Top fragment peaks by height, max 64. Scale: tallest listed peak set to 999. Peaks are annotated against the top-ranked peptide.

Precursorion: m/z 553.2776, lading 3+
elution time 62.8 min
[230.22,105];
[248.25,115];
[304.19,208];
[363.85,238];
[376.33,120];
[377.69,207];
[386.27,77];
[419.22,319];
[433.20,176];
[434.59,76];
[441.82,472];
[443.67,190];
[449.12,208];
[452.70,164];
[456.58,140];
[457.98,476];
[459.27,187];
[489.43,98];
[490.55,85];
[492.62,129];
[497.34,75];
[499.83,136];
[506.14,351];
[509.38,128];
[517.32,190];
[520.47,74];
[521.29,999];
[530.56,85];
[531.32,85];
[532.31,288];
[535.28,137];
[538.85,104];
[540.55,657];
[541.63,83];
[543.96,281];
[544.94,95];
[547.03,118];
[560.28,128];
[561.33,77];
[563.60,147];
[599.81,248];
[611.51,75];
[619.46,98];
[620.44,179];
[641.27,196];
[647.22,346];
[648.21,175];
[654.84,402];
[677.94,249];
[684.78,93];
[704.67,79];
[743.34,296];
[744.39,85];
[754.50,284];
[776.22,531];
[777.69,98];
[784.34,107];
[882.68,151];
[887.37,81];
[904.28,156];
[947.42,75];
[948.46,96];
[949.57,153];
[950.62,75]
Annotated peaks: 304.19 (y2 +ER), 419.22 (y3 +D), 532.31 (y4 +I), 647.22 (y5 +D), 776.22 (y6 +E), 904.28 (y7 +Q), 452.70 (y7 2+), 509.38 (y8 2+ +L), 520.47 (y12 3+), 641.27 (b5), 754.50 (b6 +L), 377.69 (b6 2+), 882.68 (b7 +Q), 441.82 (b7 2+), 506.14 (b8 2+ +E), 620.44 (b10 2+ +DI), 677.94 (b11 2+ +D), 497.34 (b8-H2O 2+), 611.51 (b10-H2O 2+), 648.21 (y5 iso1)
Leading candidate: VYHQLLQEDIDER
Chance of being right: 99%
Other candidates: -
Calculated mass: 1656.8107 Da
Precursor mass error: +0.1 ppm
Explained intensity: 37%
Backbone bonds with an ion: 8 of 12
Order taken from the database: Y2-L5, E12-R13

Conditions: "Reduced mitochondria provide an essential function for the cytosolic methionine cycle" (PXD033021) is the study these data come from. Sampled organism(s): Paratrimastix pyriformis. Sample details: material: cells; tmt channels: differential centrifugation subcellular fractions (LOPIT). Protease used: trypsin. Fragmentation by CID; spectra measured on Orbitrap Fusion. Fragment m/z values are accurate only to about 0.5.